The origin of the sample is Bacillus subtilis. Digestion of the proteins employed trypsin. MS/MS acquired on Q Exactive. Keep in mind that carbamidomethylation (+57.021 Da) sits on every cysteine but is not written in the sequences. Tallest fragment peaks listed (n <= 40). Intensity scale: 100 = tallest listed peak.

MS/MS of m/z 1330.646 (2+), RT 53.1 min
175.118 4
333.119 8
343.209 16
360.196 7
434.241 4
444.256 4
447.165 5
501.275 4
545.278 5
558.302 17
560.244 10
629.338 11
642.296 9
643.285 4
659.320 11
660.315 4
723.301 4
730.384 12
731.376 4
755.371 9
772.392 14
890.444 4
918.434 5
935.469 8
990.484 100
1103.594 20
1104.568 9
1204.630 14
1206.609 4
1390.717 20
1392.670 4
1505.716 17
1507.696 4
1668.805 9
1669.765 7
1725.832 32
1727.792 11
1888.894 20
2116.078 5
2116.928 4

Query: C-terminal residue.
Arginine [R].

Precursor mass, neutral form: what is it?
M = (m/z − 1.00728) × 2 = 2659.277 Da.

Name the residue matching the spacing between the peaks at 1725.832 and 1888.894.
gap=163.062; residue=tyrosine (Y); residue mass=163.063

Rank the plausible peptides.
IVM[Oxidation]GQNLYGYDWTLPYTAGGTPAR (secure, 99%)

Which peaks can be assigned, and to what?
{"175.118": "y1", "343.209": "y3", "444.256": "y4", "501.275": "y5", "558.302": "y6", "629.338": "y7", "730.384": "y8", "1103.594": "y11", "1204.630": "y12", "1390.717": "y13", "1668.805": "y15", "1725.832": "y16", "1888.894": "y17", "360.196": "b3", "545.278": "b5", "659.320": "b6", "772.392": "b7", "935.469": "b8", "642.296": "b6-NH3", "755.371": "b7-NH3", "918.434": "b8-NH3", "1392.670": "b12-CH4SO", "447.165": "int. M[Oxidation]GQN"}

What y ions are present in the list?
y1, y3, y4, y5, y6, y7, y8, y11, y12, y13, y15, y16 and y17.

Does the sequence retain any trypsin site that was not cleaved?
There are none.

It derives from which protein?
Cortical fragment-lytic enzyme (sleL, P37531), residues 316 to 339; the same sequence is also encoded elsewhere (other genes: 1).